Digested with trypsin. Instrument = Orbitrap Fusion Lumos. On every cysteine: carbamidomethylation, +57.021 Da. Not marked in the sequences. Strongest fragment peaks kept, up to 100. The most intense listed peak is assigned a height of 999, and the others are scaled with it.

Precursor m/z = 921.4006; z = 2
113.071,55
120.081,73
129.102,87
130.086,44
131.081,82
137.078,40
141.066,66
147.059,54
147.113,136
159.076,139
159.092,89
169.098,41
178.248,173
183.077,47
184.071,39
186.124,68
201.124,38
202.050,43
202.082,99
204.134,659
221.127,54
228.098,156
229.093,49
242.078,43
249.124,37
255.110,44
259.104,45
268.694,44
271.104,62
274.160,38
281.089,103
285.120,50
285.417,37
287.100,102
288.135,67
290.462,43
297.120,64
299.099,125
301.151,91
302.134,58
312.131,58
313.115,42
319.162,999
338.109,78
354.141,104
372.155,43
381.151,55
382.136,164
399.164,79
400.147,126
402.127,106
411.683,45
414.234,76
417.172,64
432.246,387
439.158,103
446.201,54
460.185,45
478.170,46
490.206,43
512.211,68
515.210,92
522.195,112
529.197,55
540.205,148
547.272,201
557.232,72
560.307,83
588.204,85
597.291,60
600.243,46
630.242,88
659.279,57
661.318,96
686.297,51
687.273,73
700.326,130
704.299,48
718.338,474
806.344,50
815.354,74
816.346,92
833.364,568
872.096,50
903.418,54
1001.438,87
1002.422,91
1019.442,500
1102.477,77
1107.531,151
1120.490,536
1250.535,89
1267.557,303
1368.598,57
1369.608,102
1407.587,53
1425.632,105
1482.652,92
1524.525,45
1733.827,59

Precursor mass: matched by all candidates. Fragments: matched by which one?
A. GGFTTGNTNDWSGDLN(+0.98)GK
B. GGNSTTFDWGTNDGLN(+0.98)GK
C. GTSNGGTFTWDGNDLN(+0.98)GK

Best fit: C

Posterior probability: 0.99
Fragment matches:
- 319.162: y3
- 204.134: y2
- 833.364: y8
- 1120.490: y10
- 1019.442: y9
- 718.338: y7
- 432.246: y4
- 1267.557: y11
- 547.272: y5
- 228.098: b3-H2O
- 159.076: b2
- 147.113: y1
- 700.326: y7-H2O
- 400.147: b5-NH3
- 402.127: DGND internal
- 1425.632: y13
- 287.100: DGN internal
- 202.082: SN internal
- 661.318: y6
- 1482.652: y14
- 301.151: y3-H2O
- 1002.422: y9-NH3
- 159.092: immonium W
- 1250.535: y11-NH3
- 1001.438: y9-H2O
- 129.102: y1-H2O
- 131.081: a2
- 399.164: b5-H2O
- 1102.477: y10-H2O
- 414.234: y4-H2O
- 815.354: y8-H2O
- 120.081: immonium F
- 557.232: b7-H2O
- 186.124: y2-H2O
- 288.135: TW internal
- 141.066: b2-H2O
- 417.172: b5
- 302.134: y3-NH3
- 1368.598: y12
- 221.127: TF-CO internal
- 229.093: NGG internal
- 704.299: b8-H2O
- 259.104: SNG internal
- 460.185: TWDG internal
- 130.086: y1-NH3
- 184.071: SN-H2O internal
- 249.124: TF internal